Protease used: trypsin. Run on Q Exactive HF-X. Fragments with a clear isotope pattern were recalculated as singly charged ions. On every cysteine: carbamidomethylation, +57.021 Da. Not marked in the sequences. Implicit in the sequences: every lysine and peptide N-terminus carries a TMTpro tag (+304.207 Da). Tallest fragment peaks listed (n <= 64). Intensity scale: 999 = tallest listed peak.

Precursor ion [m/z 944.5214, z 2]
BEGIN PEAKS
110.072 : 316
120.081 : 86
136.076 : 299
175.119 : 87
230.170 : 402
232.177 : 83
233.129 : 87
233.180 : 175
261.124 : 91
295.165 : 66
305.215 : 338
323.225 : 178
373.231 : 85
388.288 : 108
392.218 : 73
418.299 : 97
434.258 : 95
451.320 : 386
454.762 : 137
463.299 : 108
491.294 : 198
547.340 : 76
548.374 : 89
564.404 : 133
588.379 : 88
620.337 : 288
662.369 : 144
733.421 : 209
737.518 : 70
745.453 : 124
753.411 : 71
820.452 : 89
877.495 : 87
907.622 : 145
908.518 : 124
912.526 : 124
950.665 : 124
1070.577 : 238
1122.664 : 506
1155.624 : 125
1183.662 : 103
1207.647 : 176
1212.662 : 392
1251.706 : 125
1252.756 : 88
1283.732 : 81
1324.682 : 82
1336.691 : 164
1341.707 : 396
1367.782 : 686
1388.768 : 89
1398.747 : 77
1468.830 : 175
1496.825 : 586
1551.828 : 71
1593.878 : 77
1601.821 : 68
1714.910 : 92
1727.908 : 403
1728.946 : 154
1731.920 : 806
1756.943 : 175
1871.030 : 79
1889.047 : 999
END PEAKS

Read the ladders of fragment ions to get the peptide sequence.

The precursor appears at m/z 944.5214 with charge 2+; its neutral mass is 1887.028 Da.

For the y series, read from the C-terminus and start from water plus a proton (19.018):
y2 295.165: +276.147 = possibly L/I + Y
y3 392.218: +97.053 = P
y ion 1155.624: +763.406 = a stretch that the mass alone does not identify
Difference between MH+ and the last y ion: 732.41 = a stretch that the mass alone does not identify

b series, N-terminal residue first, counted from a proton (1.007):
b1 491.294: +490.287 = W with the terminal +304.21
b2 620.337: +129.043 = E
b3 733.421: +113.084 = L/I
b4 820.452: +87.031 = S
b5 1252.756: +432.304 = K(+304.21)
b6 1367.782: +115.026 = D
b7 1496.825: +129.043 = E
b8 1593.878: +97.053 = P
b9 1756.943: +163.065 = Y
Step from the final b ion to the whole peptide (MH+ - H2O): 113.08 = L/I

The matched peptide reads WELSKDEPYL and has a calculated mass of 1887.028 Da. The ladders do not distinguish L from I.

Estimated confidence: very high
Fragment matches:
y2 295.17
y3 392.22
y7 1155.62
b1 491.29
b2 620.34
b3 733.42
b4 820.45
b5 1252.76
b6 1367.78
b7 1496.83
b8 1593.88
b9 1756.94
a1 463.30
a7 1468.83
a9 1728.95
imm. Y 136.08
tag ion 305.22